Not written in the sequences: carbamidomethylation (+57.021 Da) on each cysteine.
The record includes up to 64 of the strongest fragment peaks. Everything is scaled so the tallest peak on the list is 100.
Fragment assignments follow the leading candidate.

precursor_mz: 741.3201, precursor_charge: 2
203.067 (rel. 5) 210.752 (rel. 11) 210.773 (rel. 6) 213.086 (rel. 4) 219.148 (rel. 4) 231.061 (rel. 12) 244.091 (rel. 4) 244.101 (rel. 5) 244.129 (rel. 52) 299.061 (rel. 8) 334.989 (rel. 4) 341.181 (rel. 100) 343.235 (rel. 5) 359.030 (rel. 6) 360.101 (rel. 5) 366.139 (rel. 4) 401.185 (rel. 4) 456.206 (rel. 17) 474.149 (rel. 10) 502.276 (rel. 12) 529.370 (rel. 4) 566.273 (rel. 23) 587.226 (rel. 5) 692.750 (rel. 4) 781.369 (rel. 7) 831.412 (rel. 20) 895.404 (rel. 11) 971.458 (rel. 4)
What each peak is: 203.067 a2; 231.061 b2; 360.101 b3; 474.149 b4; 502.276 y4-CH4SO; 566.273 y4; 587.226 b5; 781.369 y6; 831.412 y7-CH4SO; 895.404 y7
First choice: DDENINSQPFM[Oxidation]R (99%)
Mass error: +0.3 ppm
Matched intensity: 31%
Bonds covered: 6 of 11
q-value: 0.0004
Neutral mass: 1480.626 Da

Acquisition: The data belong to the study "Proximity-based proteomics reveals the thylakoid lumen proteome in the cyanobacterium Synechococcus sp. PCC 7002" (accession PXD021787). Species in the dataset: Synechococcus sp. and Picosynechococcus sp. PCC 7002. Recorded for this sample: strain: PCC 7002; material: cells; medium: A+ medium, 37 °C, continuous light; treatment: biotin-phenol 2.5 mM 30 min then H2O2 10 mM 1 min (APEX2 labelling); extract: streptavidin enrichment of biotinylated proteins, on-bead trypsin digest. The proteins underwent trypsin digestion. The mass spectrometer was Q Exactive HF-X. Where isotope peaks gave a fragment's charge, it was converted to its singly charged m/z.